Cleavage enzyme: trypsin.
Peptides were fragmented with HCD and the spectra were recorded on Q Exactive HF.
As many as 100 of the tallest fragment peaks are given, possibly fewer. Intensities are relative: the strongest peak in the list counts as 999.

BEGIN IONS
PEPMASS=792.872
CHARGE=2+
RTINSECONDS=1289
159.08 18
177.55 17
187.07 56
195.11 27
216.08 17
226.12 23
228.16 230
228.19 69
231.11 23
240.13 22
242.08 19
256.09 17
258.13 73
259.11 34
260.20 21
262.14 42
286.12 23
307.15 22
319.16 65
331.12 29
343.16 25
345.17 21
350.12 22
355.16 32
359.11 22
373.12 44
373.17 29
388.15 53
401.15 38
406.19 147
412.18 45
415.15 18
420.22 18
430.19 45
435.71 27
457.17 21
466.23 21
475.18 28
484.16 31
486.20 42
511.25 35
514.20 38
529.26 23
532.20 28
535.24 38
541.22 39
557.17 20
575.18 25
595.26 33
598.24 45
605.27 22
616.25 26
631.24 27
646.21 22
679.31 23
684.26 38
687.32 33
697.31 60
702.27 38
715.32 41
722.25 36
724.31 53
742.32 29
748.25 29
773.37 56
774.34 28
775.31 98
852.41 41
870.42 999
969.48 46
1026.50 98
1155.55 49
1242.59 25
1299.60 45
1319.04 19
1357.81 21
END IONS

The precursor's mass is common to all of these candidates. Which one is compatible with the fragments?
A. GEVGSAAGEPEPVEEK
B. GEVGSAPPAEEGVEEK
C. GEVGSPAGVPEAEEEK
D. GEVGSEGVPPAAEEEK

GEVGSEGVPPAAEEEK, option D. The b and y ion matches total 6 for A, 6 for B, 7 for C and 14 for D.

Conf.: 0.99
Annotated peaks: {"159.08": "a2", "187.07": "b2", "195.11": "PP internal", "240.13": "PAA internal", "331.12": "GSEG internal", "343.16": "b4", "373.17": "EVGS internal", "412.18": "b5-H2O", "430.19": "b5", "435.71": "y8²⁺", "466.23": "PPAAE internal", "541.22": "b6-H2O", "598.24": "b7-H2O", "605.27": "y5", "616.25": "b7", "697.31": "b8-H2O", "715.32": "b8", "773.37": "y7", "852.41": "y8-H2O", "870.42": "y8", "969.48": "y9", "1026.50": "y10", "1155.55": "y11", "1242.59": "y12", "1299.60": "y13"}